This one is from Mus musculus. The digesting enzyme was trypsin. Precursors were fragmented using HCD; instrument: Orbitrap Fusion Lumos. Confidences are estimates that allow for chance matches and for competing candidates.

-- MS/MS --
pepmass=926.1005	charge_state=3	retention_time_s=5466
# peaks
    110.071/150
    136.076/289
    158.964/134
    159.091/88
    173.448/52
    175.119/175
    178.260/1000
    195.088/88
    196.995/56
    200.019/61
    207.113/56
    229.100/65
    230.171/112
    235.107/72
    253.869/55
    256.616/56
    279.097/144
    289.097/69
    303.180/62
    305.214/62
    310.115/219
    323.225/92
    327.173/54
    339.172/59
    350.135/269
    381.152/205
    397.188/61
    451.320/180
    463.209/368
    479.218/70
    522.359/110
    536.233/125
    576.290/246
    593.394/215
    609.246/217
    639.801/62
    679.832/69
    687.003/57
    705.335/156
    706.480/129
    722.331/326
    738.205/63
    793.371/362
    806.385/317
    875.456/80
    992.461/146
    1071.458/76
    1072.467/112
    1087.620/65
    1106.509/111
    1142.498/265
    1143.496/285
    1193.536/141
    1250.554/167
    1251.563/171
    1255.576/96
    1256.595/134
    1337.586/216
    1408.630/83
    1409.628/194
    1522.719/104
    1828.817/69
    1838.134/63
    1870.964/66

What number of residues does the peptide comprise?
A total of 25 residues.

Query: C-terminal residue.
Arginine (R)

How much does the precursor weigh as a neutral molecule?
2775.280 Da = 3 × (m/z − 1.00728).

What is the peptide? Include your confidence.
1. GHDAPMIAYDALLASGSNWTELC[+57.0215]QR - 0.99

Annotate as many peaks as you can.
mz,ion
110.071,imm(H)
136.076,imm(Y)
159.091,imm(W)
175.119,y1
195.088,b2
207.113,AY-28 internal
229.100,PM internal
235.107,AY internal
279.097,YD internal
289.097,C[+57.0215]Q internal
303.180,y2
310.115,b3
350.135,AYD internal
381.152,b4
397.188,b8^2+
463.209,y3
536.233,b10^2+
576.290,y4
609.246,b6
705.335,y5
722.331,b7
793.371,b8
806.385,y6
992.461,y7
1071.458,b10
1106.509,y8
1142.498,b11
1143.496,b11 M+1
1193.536,y9
1250.554,y10
1251.563,y10 M+1
1255.576,b12
1337.586,y11
1408.630,y12

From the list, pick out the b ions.
b2, b3, b4, b6, b7, b8, b10, b11 and b12.

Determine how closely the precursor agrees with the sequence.
The deviation from the calculated m/z of 926.0988 is +1.9 ppm.

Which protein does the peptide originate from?
Inactive ADP-ribosyltransferase ARH2 (Adprhl1, Q8BGK2), residues 272 to 296.

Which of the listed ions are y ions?
y1, y2, y3, y4, y5, y6, y7, y8, y9, y10, y11 and y12.